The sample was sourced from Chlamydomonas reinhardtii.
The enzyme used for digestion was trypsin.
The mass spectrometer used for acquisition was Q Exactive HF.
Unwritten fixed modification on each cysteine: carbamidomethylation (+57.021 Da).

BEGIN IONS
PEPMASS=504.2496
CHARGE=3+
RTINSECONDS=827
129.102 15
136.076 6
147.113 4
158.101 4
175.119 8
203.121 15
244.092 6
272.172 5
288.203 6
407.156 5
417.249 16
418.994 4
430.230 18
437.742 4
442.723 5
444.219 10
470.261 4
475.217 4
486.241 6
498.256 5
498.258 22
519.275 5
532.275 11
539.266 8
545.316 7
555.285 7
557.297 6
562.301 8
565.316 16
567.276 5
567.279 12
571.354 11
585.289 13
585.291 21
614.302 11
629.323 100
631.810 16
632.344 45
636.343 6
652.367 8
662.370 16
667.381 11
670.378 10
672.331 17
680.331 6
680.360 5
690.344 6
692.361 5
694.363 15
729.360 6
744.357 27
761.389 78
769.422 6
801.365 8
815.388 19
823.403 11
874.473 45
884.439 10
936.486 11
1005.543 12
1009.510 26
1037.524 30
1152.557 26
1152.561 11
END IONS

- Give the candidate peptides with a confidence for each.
  - MVQDYIESQNRK [high, 99%]

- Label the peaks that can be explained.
  y1 +K at 147.113 | y3 +NR at 417.249 | y4 +Q at 545.316 | y5 +S at 632.344 | y6 +E at 761.389 | y7 +I at 874.473 | y7++ at 437.742 | y8 +Y at 1037.524 | y8++ at 519.275 | y9 +D at 1152.561 | y11++ +VQ at 690.344 | y1-H2O at 129.102 | y6-NH3 at 744.357 | y10-H2O++ at 631.810 | a2 at 203.121 | int(QDY) at 407.156 | int(SQNR) at 486.241 | imm Y at 136.076
Probably mixed in: EAKPFIEEGVHPR/3 at m/z 503.60, with y1 at 175.119 | y2 at 272.172 | y5 at 565.316 | y6 at 694.363 | y7 at 823.403 | y8 at 936.486